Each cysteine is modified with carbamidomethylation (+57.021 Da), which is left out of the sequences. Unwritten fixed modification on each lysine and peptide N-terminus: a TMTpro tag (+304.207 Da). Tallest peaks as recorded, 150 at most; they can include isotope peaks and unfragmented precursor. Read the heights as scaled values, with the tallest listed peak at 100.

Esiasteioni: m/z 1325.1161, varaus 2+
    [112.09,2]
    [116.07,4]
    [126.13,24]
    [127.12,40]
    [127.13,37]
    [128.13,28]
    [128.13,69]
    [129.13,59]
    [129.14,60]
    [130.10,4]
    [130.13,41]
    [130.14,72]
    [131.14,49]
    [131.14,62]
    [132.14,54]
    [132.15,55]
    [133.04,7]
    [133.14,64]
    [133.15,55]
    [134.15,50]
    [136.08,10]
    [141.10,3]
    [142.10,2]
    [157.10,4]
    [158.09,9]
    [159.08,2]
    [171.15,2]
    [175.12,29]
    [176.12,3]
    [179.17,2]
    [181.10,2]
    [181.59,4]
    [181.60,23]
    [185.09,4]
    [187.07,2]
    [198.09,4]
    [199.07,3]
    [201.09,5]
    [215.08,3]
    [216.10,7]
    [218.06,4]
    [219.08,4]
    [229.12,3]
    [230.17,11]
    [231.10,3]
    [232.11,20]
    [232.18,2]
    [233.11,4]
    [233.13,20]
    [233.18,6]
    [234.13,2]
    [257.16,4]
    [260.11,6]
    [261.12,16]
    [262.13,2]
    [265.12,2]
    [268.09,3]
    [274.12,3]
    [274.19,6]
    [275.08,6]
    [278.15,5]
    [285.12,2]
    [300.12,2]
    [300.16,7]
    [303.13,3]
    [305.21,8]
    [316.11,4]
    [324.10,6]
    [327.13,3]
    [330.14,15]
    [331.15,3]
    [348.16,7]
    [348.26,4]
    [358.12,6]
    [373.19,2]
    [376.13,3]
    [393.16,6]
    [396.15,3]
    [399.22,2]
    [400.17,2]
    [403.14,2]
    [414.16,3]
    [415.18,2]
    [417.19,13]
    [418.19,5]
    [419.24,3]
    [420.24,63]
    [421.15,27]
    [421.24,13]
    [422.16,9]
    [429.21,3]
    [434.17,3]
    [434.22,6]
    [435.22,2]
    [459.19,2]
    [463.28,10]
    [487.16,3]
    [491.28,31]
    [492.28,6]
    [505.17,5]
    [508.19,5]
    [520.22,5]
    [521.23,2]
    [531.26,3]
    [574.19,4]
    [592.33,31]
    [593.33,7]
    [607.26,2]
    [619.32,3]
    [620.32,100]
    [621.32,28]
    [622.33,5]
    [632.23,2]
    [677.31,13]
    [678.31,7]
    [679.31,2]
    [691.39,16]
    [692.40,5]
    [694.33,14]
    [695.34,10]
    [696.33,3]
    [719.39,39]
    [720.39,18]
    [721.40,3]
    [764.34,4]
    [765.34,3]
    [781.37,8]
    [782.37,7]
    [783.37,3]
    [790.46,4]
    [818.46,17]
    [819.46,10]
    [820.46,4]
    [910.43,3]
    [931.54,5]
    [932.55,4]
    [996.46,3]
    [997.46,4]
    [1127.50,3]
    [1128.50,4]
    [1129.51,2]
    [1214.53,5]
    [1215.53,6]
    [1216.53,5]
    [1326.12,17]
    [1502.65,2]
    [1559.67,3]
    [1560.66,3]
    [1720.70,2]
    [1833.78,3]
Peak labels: 175.12 -> y1 +R; 274.19 -> y2 +V; 434.22 -> y3 +C; 694.33 -> y5 +PY; 781.37 -> y6 +S; 996.46 -> y8 +SQ; 1127.50 -> y9 +M; 1214.53 -> y10 +S; 420.24 -> b1 +D; 491.28 -> b2 +A; 620.32 -> b3 +E; 719.39 -> b4 +V; 818.46 -> b5 +V; 931.54 -> b6 +L; 158.09 -> y1-NH3; 257.16 -> y2-NH3; 417.19 -> y3-NH3; 677.31 -> y5-NH3; 764.34 -> y6-NH3; 463.28 -> a2; 592.33 -> a3; 691.39 -> a4; 790.46 -> a5; 157.10 -> int(SP-CO); 159.08 -> int(GT); 185.09 -> int(SP); 198.09 -> int(SQ-H2O); 201.09 -> int(AE); 216.10 -> int(SQ); 218.06 -> int(CG); 219.08 -> int(SM); 229.12 -> int(EV); 231.10 -> int(TE); 232.11 -> int(CV-CO); 233.13 -> int(PY-CO); 260.11 -> int(CV); 261.12 -> int(PY); 274.12 -> int(LC); 275.08 -> int(CGG); 285.12 -> int(SQS-H2O); 300.16 -> int(AEV); 303.13 -> int(SQS); 324.10 -> int(YC); 330.14 -> int(SPY-H2O); 348.16 -> int(SPY); 373.19 -> int(VLC); 376.13 -> int(CGGT); 399.22 -> int(AEVV); 421.15 -> int(PYC); 434.17 -> int(SMSQ); 508.19 -> int(SPYC); 520.22 -> int(PYCV); 112.09 -> imm(R-NH3); 133.04 -> imm(C(cam)); 136.08 -> imm(Y); 305.21 -> cleaved tag; 126.13 -> reporter ion; 127.12 -> reporter ion; 127.13 -> reporter ion; 128.13 -> reporter ion; 128.13 -> reporter ion; 129.13 -> reporter ion; 129.14 -> reporter ion; 130.13 -> reporter ion; 130.14 -> reporter ion; 131.14 -> reporter ion; 131.14 -> reporter ion; 132.14 -> reporter ion; 132.15 -> reporter ion; 133.14 -> reporter ion; 133.15 -> reporter ion; 134.15 -> reporter ion; 176.12 -> y1 isotope; 233.11 -> int(CV-CO) isotope; 234.13 -> int(PY-CO) isotope; 262.13 -> int(PY) isotope; 331.15 -> int(SPY-H2O) isotope; 418.19 -> y3-NH3 isotope; 421.24 -> b1 isotope; 422.16 -> int(PYC) isotope; 435.22 -> y3 isotope; 492.28 -> b2 isotope; 521.23 -> int(PYCV) isotope; 593.33 -> a3 isotope; 621.32 -> b3 isotope; 622.33 -> b3 2nd isotope; 678.31 -> y5-NH3 isotope; 679.31 -> y5-NH3 2nd isotope; 692.40 -> a4 isotope; 695.34 -> y5 isotope; 696.33 -> y5 2nd isotope; 720.39 -> b4 isotope; 721.40 -> b4 2nd isotope; 765.34 -> y6-NH3 isotope; 782.37 -> y6 isotope; 783.37 -> y6 2nd isotope; 819.46 -> b5 isotope; 820.46 -> b5 2nd isotope; 932.55 -> b6 isotope; 997.46 -> y8 isotope; 1128.50 -> y9 isotope; 1129.51 -> y9 2nd isotope; 1215.53 -> y10 isotope; 1216.53 -> y10 2nd isotope
Suggested sequence: DAEVVLCGGTESMSQSPYCVR - very high, 99%
Mods: only the fixed ones | Calculated monoisotopic mass: 2648.2205 Da | Share of listed intensity explained: 90% | From protein: 3-ketoacyl-CoA thiolase, mitochondrial (Acaa2, Q8BWT1) | Position in protein: 110-130 | Organism: Mus musculus | Order taken from the database: C7-E11, S14-Q15, P17-Y18

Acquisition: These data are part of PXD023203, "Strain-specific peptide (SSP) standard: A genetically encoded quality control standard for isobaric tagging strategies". Organism: Mus musculus. Digestion of the proteins employed trypsin. Run on Orbitrap Eclipse, fragmented with HCD.